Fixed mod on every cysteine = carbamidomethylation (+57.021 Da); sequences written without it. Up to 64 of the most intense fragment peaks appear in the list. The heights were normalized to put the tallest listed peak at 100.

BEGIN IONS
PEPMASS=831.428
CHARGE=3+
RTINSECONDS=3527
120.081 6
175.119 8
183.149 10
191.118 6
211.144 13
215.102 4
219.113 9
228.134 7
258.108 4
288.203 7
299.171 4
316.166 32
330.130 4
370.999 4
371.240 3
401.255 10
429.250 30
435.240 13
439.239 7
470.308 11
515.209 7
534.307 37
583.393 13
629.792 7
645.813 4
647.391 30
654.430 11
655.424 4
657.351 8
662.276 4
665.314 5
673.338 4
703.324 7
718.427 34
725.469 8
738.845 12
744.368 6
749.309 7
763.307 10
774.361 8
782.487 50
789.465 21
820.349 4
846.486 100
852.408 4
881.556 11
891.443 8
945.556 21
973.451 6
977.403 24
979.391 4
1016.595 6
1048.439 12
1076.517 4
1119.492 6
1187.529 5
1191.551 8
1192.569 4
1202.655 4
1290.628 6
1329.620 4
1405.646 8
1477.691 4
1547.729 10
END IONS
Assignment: AFPLPMSFGQDVDAAVGAALVM(ox)LR, probability 99%
Mods: oxidation on M22 | Molecular formula: C112H178N28O32S2 | Intensity explained: 78% | Source protein: Sedoheptulokinase (SHPK, Q9UHJ6) | Position in protein: 447-470 | Species: Homo sapiens | Order not fixed by the main ion series: A1-F2, P5-S7, G9-Q10
Annotated peaks: {"846.486": "y8", "782.487": "y8-CH4SO", "534.307": "y4", "718.427": "y6", "316.166": "b3", "429.250": "b4", "647.391": "y5", "789.465": "y7", "945.556": "y9", "211.144": "PL internal", "435.240": "y3", "583.393": "y5-CH4SO", "654.430": "y6-CH4SO", "881.556": "y9-CH4SO", "470.308": "y4-CH4SO", "401.255": "a4", "183.149": "PL-CO internal", "1547.729": "b15", "219.113": "b2", "725.469": "y7-CH4SO", "891.443": "b8", "1405.646": "b13", "1191.551": "b11", "175.119": "y1", "439.239": "PLPM internal", "228.134": "AVG internal", "288.203": "y2", "1016.595": "y10", "120.081": "Imm-F", "1290.628": "b12", "191.118": "a2", "744.368": "b7", "299.171": "AAVG internal", "1076.517": "b10", "258.108": "DAA internal", "1202.655": "y12", "673.338": "PLPMSF internal", "330.130": "DVD internal", "215.102": "DV internal", "371.240": "y3-CH4SO"}

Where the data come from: The sample originates from Homo sapiens. Enzymatic digestion was performed using trypsin. Peptides were fragmented with HCD.